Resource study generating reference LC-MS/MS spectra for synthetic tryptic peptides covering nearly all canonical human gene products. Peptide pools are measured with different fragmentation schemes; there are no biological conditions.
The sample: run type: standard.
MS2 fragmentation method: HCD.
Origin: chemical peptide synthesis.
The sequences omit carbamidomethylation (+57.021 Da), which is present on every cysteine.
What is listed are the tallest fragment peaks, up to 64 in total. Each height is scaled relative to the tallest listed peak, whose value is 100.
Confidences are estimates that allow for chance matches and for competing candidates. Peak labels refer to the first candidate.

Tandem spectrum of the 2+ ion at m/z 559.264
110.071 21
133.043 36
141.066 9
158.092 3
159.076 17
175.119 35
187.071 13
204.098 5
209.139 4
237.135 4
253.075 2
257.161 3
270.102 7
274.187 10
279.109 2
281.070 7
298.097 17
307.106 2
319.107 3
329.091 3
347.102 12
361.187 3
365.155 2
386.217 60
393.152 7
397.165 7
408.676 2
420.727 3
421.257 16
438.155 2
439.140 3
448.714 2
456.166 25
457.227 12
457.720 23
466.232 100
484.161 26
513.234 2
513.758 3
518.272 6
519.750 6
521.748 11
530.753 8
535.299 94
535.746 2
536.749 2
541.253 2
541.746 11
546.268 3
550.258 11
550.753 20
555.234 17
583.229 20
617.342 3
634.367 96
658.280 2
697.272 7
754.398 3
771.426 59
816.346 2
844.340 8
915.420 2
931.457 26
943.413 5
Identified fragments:
* 175.119 = y1
* 274.187 = y2
* 421.257 = y3
* 535.299 = y4
* 634.367 = y5
* 771.426 = y6
* 386.217 = y6++
* 931.457 = y7
* 466.232 = y7++
* 530.753 = y8++
* 187.071 = b2
* 347.102 = b3
* 484.161 = b4
* 583.229 = b5
* 697.272 = b6
* 844.340 = b7
* 943.413 = b8
* 158.092 = y1-NH3
* 257.161 = y2-NH3
* 518.272 = y4-NH3
* 617.342 = y5-NH3
* 754.398 = y6-NH3
* 457.720 = y7-NH3++
* 521.748 = y8-H2O++
* 329.091 = b3-H2O
* 159.076 = a2
* 319.107 = a3
* 456.166 = a4
* 555.234 = a5
* 816.346 = a7
* 915.420 = a8
* 550.258 = p-H2O++
* 550.753 = p-NH3++
* 209.139 = internal HV-CO
* 237.135 = internal HV
* 270.102 = internal CH-CO
* 298.097 = internal CH
* 361.187 = internal VNF
* 397.165 = internal CHV
* 110.071 = immonium H
* 133.043 = immonium C(cam)
Rank 1: GECHVNFVR (near certain, 99%)
Matched intensity: 90% | Neutral mass: 1116.513 Da | Order taken from the database: none